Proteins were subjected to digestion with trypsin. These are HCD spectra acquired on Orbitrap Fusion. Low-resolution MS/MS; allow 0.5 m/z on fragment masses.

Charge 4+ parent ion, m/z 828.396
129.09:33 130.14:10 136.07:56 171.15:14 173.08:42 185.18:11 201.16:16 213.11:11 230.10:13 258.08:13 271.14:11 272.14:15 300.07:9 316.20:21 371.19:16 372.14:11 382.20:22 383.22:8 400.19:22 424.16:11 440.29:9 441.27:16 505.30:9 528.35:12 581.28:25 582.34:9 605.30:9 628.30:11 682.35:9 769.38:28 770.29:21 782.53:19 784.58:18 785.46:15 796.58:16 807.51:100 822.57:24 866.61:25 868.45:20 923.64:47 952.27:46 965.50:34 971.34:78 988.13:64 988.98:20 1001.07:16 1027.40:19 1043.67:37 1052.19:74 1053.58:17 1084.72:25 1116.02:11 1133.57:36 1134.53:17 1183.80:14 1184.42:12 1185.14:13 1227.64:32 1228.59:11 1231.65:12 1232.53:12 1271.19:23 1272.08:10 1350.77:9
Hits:
1. LGTQPDSASSTYQENYEQMKALVSQLHER (high)
Modifications: none; Formula: C140H220N40O51S; Intensity explained: 43%; Bonds covered: 15 of 28; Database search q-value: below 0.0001; Precursor neutral mass: 3309.555 Da; Order not fixed by the main ion series: L1-G2, P5-A8, Y16-L22, Q25-L26, H27-R29
Marked peaks:
* 136.07 = Imm-Y
* 171.15 = b2
* 272.14 = b3
* 382.20 = b4-H2O
* 400.19 = b4
* 424.16 = y3-NH3
* 441.27 = y3
* 682.35 = y5
* 769.38 = y6
* 866.61 = y14++
* 868.45 = y7
* 923.64 = y15++
* 971.34 = y25+++
* 988.13 = y16++
* 1027.40 = b11-H2O
* 1052.19 = y17++
* 1133.57 = y18++
* 1184.42 = y19++
* 1227.64 = y20++
* 1271.19 = y21++